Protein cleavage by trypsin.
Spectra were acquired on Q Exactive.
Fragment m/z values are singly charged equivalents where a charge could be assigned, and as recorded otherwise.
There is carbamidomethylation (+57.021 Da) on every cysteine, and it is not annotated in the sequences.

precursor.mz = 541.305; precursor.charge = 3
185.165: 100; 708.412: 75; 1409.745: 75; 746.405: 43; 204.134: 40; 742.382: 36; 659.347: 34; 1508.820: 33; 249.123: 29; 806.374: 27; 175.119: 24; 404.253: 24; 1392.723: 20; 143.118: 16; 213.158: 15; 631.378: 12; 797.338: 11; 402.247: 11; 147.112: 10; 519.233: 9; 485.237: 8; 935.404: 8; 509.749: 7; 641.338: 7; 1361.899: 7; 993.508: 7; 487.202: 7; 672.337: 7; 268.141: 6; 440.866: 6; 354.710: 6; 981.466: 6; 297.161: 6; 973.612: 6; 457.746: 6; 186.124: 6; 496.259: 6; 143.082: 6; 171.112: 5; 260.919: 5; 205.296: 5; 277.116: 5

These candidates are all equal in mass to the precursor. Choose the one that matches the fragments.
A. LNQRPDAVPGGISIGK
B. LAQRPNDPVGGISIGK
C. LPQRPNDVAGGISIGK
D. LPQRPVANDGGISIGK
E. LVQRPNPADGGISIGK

Option E, LVQRPNPADGGISIGK. A count of matched b and y ions gives 5 for A, 5 for B, 5 for C, 6 for D and 12 for E.

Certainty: 0.99
Fragment assignments: internal GI-CO 143.118, y1 147.112, internal GI 171.112, a2 185.165, y2-H2O 186.124, y2 204.134, b2 213.158, b6++ 354.710, y4 404.253, y10++ 457.746, internal QRPN 496.259, y7 631.378, y13++ 641.338, b6 708.412, y8 746.405, y14-NH3 1392.723, y14 1409.745, y15 1508.820